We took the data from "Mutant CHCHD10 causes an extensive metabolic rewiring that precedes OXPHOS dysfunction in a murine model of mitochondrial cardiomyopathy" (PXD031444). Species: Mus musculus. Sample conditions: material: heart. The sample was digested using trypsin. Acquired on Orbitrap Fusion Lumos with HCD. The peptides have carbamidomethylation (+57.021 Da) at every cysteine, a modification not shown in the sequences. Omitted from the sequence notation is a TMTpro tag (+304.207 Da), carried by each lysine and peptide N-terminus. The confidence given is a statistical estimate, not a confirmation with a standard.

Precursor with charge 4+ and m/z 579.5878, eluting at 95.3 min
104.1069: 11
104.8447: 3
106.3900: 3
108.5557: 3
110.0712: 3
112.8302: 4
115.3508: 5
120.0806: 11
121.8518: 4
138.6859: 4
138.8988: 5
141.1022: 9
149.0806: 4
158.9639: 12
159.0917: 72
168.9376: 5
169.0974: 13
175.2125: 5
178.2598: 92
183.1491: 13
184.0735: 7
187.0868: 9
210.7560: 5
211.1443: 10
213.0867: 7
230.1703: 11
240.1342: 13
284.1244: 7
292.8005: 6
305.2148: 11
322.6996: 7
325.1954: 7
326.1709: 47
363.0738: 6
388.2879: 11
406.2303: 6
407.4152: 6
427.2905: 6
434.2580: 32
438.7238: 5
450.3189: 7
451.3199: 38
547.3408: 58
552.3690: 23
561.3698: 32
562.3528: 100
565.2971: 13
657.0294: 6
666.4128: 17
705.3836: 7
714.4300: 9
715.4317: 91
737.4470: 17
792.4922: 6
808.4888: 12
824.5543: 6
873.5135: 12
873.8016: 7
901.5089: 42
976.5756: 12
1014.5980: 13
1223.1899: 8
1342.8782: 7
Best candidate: EIPAWIPLDPAAANTK, near certain
Mods: only the fixed ones; Molecular formula: C95[13C]14H173N21[15N]4O29; Monoisotopic mass: 2314.3182 Da; Precursor error: +1.7 ppm; Bonds covered: 11 of 15; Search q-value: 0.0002; Protein: Zinc-alpha-2-glycoprotein (Azgp1, Q64726); Taxon: Mus musculus; Measured neutral mass: 2314.322 Da
Marked peaks:
141.1022,internal PA-28
159.0917,imm W
169.0974,internal PA
183.1491,internal IP-28
211.1443,internal IP
213.0867,internal DP
240.1342,internal PAA
284.1244,internal DPA
305.2148,intact tag
325.1954,y3-17^2
326.1709,internal PLD
434.2580,b1
451.3199,y1
547.3408,b2
552.3690,y2
565.2971,internal PLDPAA
666.4128,y3
715.4317,b4
737.4470,y4
808.4888,y5
873.5135,a5
901.5089,b5
976.5756,y7
1014.5980,b6